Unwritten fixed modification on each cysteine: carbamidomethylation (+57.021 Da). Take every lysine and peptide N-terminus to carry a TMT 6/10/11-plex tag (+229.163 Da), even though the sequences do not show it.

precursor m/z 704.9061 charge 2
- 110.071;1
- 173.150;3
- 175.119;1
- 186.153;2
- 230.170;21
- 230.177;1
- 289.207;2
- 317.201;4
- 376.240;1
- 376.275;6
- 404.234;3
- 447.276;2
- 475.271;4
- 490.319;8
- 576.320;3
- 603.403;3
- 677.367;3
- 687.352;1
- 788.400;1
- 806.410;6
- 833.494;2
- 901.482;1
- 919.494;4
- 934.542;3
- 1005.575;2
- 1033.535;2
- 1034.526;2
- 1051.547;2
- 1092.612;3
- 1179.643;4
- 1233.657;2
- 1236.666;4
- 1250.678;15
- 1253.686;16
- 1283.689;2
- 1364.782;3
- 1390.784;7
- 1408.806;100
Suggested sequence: SSATETINK
Match confidence: 99%
Modifications: only the fixed ones
Formula: C54[13C]8H107N13[15N]2O21
Calculated monoisotopic mass: 1407.7975 Da
Precursor error: +0.1 ppm
Matched intensity: 73%
Taxon: Homo sapiens
Cleavage: one end was not made by the enzyme
Order not fixed by the main ion series: E5-T6
Fragment assignments: 230.170: whole tag | 289.207: a1 | 317.201: b1 | 376.240: a2 | 376.275: y1 | 404.234: b2 | 447.276: a3 | 475.271: b3 | 490.319: y2 | 576.320: b4 | 603.403: y3 | 687.352: b5-H2O | 788.400: b6-H2O | 806.410: b6 | 833.494: y5 | 901.482: b7-H2O | 919.494: b7 | 934.542: y6 | 1005.575: y7 | 1033.535: b8 | 1092.612: y8 | 1408.806: prec

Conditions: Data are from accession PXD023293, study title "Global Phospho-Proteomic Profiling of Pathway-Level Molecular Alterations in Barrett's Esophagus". The material is from Homo sapiens. Experimental condition: material: esophageal biopsy; multiplexed: Barrett's esophagus, paired adjacent normal and non-Barrett's control biopsies. Protein digestion was performed with trypsin. Mass spectrometer: Q Exactive HF-X. The software merged each recognised isotope cluster into one peak at charge 1.